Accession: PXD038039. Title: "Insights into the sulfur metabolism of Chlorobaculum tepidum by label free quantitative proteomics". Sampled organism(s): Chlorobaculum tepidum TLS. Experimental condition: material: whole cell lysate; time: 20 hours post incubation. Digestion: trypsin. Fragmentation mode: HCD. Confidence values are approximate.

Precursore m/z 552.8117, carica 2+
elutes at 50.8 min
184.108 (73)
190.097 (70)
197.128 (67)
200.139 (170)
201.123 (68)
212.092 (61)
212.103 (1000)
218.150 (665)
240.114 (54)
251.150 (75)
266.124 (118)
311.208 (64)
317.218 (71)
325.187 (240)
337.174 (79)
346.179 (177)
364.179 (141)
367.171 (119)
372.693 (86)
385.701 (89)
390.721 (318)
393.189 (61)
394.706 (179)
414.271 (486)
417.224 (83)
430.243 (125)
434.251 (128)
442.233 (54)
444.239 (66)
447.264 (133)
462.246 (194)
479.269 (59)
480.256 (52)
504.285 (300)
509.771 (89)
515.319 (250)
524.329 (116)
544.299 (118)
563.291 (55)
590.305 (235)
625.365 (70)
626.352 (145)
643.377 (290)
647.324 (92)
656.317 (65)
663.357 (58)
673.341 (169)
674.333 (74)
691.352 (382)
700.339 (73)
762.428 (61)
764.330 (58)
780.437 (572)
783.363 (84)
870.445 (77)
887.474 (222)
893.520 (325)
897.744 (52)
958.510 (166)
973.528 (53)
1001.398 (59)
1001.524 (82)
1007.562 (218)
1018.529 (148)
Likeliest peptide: PNLHQTPVAK - firm
PTMs: none; Matched intensity: 81%; Cleavages seen: 9 of 9; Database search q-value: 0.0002; Source protein: Bacteriochlorophyllide d C-20 methyltransferase (bchU, Q8KGE0); Location: 97-106; Species: Chlorobaculum tepidum; Observed mass: 1103.609 Da
Interpreted peaks:
a2	184.108
int PV	197.128
y2-H2O	200.139
y2-NH3	201.123
b2	212.103
y2	218.150
int LH	251.150
int HQ	266.124
y3	317.218
b3	325.187
b6-H2O²⁺	337.174
b6²⁺	346.179
int HQT	367.171
b7-H2O²⁺	385.701
y7²⁺	390.721
b7²⁺	394.706
y4	414.271
a4	434.251
b8²⁺	444.239
y8²⁺	447.264
b4	462.246
int LHQT	480.256
y9²⁺	504.285
y5	515.319
prec-NH3²⁺	544.299
b5	590.305
y6-H2O	625.365
y6-NH3	626.352
y6	643.377
a6	663.357
b6-H2O	673.341
b6	691.352
y7-H2O	762.428
y7	780.437
b8-NH3	870.445
b8	887.474
y8	893.520
b9	958.510
y9	1007.562